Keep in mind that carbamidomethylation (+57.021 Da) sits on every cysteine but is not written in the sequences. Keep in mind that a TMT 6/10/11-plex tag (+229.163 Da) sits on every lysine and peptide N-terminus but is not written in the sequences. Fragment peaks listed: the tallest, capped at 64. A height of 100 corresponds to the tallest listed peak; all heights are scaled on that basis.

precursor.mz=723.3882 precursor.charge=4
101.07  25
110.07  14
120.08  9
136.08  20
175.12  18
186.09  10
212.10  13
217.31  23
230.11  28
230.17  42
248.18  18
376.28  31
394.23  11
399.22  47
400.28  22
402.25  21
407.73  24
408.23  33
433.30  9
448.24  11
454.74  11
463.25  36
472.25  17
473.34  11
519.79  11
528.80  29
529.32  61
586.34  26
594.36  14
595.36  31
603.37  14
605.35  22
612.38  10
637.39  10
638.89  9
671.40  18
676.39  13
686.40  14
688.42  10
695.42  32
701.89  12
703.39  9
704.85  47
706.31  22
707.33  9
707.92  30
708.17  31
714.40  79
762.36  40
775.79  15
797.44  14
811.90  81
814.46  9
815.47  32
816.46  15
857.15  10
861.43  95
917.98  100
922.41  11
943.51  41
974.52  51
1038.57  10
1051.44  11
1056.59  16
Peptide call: AVEGQTQLLVVDKETDEELCR, probability 99%
Modifications: only the fixed ones; Formula: C117[13C]8H210N30[15N]2O43S; Monoisotopic mass: 2889.5159 Da; Intensity explained: 53%; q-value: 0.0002; Protein match: Na(+)/H(+) exchange regulatory cofactor NHE-RF2 (Nherf2, Q920G2); Residues: 78-98; Protein's organism: Rattus norvegicus; Measured neutral mass: 2889.524 Da
Annotation:
175.12	y1
448.24	y3
922.41	y7
1051.44	y8
704.85	y9 2+
762.36	y10 2+
811.90	y11 2+
861.43	y12 2+
917.98	y13 2+
974.52	y14 2+
400.28	b2
529.32	b3
586.34	b4
714.40	b5
943.51	b7
1056.59	b8
797.44	b6-H2O
686.40	a5
186.09	int(GQ)
212.10	int(QT-H2O)
230.11	int(QT)
101.07	Q immonium
230.17	tag ion

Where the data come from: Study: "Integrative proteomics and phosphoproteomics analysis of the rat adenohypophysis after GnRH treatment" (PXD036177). The sample was taken from Rattus norvegicus. The study asks how gonadotropin-releasing hormone (GnRH) stimulation changes protein abundance and protein phosphorylation in the rat adenohypophysis, in relation to FSH synthesis and secretion. Male rats received a GnRH analog (gonadorelin) or served as negative controls, three pooled replicates per group. Samples were TMT-labelled, combined, fractionated by high-pH HPLC and analysed for the proteome and an IMAC-enriched phosphoproteome. The peptides result from digestion with trypsin. Recorded with HCD fragmentation (instrument: Q Exactive HF).